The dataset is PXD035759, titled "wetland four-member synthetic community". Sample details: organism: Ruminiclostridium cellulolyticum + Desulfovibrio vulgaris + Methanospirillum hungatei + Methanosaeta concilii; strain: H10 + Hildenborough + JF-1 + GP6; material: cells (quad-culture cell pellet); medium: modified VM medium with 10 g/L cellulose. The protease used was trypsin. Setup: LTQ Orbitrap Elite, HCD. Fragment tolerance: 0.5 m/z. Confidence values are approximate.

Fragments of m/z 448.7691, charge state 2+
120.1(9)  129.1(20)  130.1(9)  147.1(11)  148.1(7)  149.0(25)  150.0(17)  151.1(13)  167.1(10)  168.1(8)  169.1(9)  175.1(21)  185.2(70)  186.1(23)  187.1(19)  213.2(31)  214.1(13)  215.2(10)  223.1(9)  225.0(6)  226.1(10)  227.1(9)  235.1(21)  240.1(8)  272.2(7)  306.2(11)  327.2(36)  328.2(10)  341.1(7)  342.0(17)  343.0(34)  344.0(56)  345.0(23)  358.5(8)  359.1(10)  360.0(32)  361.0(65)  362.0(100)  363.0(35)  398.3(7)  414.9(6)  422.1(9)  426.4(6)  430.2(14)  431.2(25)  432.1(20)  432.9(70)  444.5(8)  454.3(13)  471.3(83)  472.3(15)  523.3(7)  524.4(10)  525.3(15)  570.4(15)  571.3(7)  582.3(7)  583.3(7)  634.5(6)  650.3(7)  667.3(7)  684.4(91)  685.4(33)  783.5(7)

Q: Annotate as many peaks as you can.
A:
175.1: y1
185.2: a2
213.2: b2
327.2: b3
343.0: y6++
398.3: a4
426.4: b4
454.3: y4-NH3
471.3: y4
472.3: y4 13C
523.3: b5
570.4: y5
571.3: y5 13C
634.5: b6-NH3
667.3: y6-NH3
684.4: y6
685.4: y6 13C
783.5: y7

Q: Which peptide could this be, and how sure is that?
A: LVNVPQAR
Est. probability: 0.99

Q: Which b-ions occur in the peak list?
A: b2, b3, b4 and b5.

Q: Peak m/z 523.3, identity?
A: The signal at m/z 523.3 corresponds to b5, namely the first 5 residues (LVNVP), charge 1+.

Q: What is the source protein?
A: 3-phosphoshikimate 1-carboxyvinyltransferase (aroA, B8I5M2, Ruminiclostridium cellulolyticum), residues 323 to 330.